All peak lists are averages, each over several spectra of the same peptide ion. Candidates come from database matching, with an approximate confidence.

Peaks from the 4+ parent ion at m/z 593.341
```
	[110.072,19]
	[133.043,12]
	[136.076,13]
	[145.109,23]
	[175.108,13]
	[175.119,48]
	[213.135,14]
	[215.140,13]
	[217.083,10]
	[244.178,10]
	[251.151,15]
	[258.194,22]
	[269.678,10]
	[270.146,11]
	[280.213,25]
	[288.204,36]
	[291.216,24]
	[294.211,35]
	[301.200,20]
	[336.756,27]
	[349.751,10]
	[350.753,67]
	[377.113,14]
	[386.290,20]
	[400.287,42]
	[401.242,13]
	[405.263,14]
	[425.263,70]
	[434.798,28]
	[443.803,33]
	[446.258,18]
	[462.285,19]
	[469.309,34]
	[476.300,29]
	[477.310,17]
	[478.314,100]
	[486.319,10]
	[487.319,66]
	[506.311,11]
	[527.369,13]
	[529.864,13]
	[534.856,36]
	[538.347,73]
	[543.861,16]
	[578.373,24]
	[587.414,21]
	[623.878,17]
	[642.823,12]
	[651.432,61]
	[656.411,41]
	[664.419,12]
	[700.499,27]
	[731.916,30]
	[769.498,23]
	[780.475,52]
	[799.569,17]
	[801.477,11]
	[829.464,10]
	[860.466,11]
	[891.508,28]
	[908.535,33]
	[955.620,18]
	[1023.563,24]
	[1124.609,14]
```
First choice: (itraq4)-K(itraq4)GLLVSSIC(cam)TDQELLHLR
Conf.: near certain, 99%
Modified residues: an iTRAQ 4-plex tag on the N-terminus, an iTRAQ 4-plex tag on K1 and carbamidomethylation on C9
Calculated mass: 2369.3344 Da
Bond coverage: 15 of 17
Residues the ladder does not order: K1-L3
Fragment annotation:
478.314  b7-H2O++
538.347  y4
425.263  y3
350.753  b4++
487.319  b7++
651.432  y5
780.475  y6
175.119  y1
400.287  b5++
534.856  b8-H2O++
288.204  y2
294.211  b3++
908.535  y7
443.803  b6++
731.916  b11++
891.508  y7-NH3
434.798  b6-H2O++
700.499  b4
1023.563  y8
145.109  cleaved tag
587.414  b3
110.072  imm. H
446.258  y7-NH3++
955.620  b7-H2O
623.878  b9++
799.569  b5
543.861  b8++
251.151  internal LH
1124.609  y9
213.135  y3++
377.113  internal C(cam)TD
642.823  y10++
133.043  imm. C(cam)
860.466  b13++
269.678  y4++
217.083  internal TD

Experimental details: Sample organism: Plasmodium falciparum. Fragmentation type: HCD.